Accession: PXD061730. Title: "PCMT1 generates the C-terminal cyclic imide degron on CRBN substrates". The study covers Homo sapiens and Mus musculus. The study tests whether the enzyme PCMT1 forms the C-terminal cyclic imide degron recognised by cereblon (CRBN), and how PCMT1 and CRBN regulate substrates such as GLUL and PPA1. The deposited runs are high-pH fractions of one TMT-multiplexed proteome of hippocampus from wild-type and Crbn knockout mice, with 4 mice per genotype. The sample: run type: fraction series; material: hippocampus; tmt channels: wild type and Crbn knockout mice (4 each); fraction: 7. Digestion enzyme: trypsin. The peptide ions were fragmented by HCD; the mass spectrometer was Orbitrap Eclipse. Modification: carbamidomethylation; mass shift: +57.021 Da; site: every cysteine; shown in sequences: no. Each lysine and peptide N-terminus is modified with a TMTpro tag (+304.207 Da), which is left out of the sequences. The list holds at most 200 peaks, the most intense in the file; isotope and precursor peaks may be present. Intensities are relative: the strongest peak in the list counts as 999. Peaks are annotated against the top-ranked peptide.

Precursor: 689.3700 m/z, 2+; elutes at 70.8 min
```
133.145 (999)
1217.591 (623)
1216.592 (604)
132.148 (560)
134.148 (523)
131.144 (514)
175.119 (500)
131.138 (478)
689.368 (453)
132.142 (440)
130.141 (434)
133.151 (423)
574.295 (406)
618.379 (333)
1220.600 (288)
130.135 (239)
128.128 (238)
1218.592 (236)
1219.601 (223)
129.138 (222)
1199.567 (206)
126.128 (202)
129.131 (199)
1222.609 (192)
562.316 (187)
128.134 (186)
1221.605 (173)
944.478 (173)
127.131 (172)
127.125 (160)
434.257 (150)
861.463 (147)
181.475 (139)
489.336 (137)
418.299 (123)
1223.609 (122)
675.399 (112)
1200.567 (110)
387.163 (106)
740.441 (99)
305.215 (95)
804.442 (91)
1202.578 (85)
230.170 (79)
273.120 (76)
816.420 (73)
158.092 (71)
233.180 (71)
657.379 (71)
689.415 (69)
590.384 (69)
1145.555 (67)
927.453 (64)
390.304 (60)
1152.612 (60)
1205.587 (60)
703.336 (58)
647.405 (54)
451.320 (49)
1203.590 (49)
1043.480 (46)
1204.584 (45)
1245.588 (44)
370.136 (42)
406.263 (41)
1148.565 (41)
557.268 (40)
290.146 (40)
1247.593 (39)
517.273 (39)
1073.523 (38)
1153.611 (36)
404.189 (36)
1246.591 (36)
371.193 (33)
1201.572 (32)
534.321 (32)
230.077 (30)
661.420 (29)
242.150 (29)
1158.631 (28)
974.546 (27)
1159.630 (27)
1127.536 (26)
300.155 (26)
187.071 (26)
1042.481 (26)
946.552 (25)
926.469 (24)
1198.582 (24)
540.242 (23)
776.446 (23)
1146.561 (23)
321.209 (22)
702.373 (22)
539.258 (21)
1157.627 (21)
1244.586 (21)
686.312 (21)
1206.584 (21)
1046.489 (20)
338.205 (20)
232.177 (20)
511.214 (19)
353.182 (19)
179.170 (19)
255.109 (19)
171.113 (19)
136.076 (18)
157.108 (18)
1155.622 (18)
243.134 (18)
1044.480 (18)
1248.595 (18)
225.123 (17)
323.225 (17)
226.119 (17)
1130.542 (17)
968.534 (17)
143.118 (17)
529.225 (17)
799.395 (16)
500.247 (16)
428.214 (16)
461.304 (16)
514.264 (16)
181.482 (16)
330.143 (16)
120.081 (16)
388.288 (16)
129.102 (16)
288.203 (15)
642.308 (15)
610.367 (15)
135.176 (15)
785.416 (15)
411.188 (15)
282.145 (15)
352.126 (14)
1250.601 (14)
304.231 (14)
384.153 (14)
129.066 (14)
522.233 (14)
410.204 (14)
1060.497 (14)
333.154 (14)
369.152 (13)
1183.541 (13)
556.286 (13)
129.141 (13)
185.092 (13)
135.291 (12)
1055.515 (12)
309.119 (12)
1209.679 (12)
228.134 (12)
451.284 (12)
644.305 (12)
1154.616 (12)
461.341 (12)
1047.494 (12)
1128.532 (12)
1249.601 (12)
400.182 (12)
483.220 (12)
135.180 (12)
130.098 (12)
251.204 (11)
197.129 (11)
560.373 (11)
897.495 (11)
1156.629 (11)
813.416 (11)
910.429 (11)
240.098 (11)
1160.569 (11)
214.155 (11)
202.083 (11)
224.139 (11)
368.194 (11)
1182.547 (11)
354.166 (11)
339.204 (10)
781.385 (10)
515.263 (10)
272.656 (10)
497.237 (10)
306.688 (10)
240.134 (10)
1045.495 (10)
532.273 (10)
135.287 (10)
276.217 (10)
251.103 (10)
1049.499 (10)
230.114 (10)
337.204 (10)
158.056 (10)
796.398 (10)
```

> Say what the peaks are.
y1 +R = 175.119, y2 +D = 290.146, y3 +N = 404.189, y4 +L = 517.273, y5 +G = 574.295, y6 +Q[Deamidated] = 703.336, y7 +L = 816.420, y8 +Q = 944.478, b1 +E = 434.257, b2 +Q = 562.316, b3 +L = 675.399, b4 +Q[Deamidated] = 804.442, b5 +G = 861.463, b6 +L = 974.546, y1-18 = 157.108, y1-17 = 158.092, y2-17 = 273.120, y3-17 = 387.163, y4-17 = 500.247, y5-18 = 556.286, y5-17 = 557.268, y6-17 = 686.312, y7-17 = 799.395, y8-18 = 926.469, y8-17 = 927.453, a1 = 406.263, a2 = 534.321, a3 = 647.405, a4 = 776.446, a6 = 946.552, precursor^2 = 689.368, internal-LQ[Deamidated]G = 300.155, internal-QLQ[Deamidated] = 371.193, internal-GLND = 400.182, internal-QLQ[Deamidated]G = 428.214, whole tag = 305.215, reporter ion = 126.128, reporter ion = 127.125, reporter ion = 127.131, reporter ion = 128.128, reporter ion = 128.134, reporter ion = 129.131, reporter ion = 129.138, reporter ion = 129.141, reporter ion = 130.135, reporter ion = 130.141, reporter ion = 131.138, reporter ion = 131.144, reporter ion = 132.142, reporter ion = 132.148, reporter ion = 133.145, reporter ion = 133.151, reporter ion = 134.148

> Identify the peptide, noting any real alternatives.
EQLQ[Deamidated]GLNDR (99%)

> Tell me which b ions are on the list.
b1, b2, b3, b4, b5 and b6.

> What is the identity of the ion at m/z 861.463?
The signal at m/z 861.463 corresponds to b5, namely the first 5 residues (EQLQG), charge 1+.

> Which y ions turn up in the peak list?
y1, y2, y3, y4, y5, y6, y7 and y8.

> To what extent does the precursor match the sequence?
Theory gives m/z 689.3683; the error is then +2.5 ppm.